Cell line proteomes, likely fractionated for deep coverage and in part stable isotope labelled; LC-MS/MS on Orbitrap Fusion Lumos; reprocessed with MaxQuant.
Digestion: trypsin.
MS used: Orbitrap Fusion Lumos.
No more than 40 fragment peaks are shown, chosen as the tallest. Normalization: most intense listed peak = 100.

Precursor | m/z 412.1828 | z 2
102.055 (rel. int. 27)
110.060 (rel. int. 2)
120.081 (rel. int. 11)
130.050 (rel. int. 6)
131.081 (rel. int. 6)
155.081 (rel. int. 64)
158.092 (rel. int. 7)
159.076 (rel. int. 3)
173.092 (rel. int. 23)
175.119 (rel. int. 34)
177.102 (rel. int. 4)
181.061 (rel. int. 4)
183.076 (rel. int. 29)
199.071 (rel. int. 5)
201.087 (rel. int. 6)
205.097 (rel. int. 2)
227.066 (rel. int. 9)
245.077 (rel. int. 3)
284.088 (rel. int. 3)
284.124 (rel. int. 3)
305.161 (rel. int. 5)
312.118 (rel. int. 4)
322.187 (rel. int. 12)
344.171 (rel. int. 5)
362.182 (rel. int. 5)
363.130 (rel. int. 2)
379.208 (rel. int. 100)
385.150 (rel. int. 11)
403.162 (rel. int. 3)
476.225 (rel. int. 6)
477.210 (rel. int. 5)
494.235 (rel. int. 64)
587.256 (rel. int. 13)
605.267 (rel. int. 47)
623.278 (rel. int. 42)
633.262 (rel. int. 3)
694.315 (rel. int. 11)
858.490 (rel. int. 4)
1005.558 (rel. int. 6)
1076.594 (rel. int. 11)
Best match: EAEDGFR
Probability correct: 99%
Monoisotopic mass: 822.3508 Da | Error: +0.3 ppm | Intensity explained: 75% | Bonds covered: 6 of 6 | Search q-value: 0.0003 | Precursor neutral mass: 822.351 Da | Order taken from the database: none
Fragment assignments: 102.06 = a1; 120.08 = imm. F; 158.09 = y1-NH3; 173.09 = a2; 175.12 = y1; 177.10 = GF-CO internal; 183.08 = b2-H2O; 201.09 = b2; 205.10 = GF internal; 227.07 = ED-H2O internal; 245.08 = ED internal; 305.16 = y2-NH3; 312.12 = b3-H2O; 322.19 = y2; 362.18 = y3-NH3; 379.21 = y3; 476.23 = y4-H2O; 477.21 = y4-NH3; 494.24 = y4; 605.27 = y5-H2O; 623.28 = y5; 694.32 = y6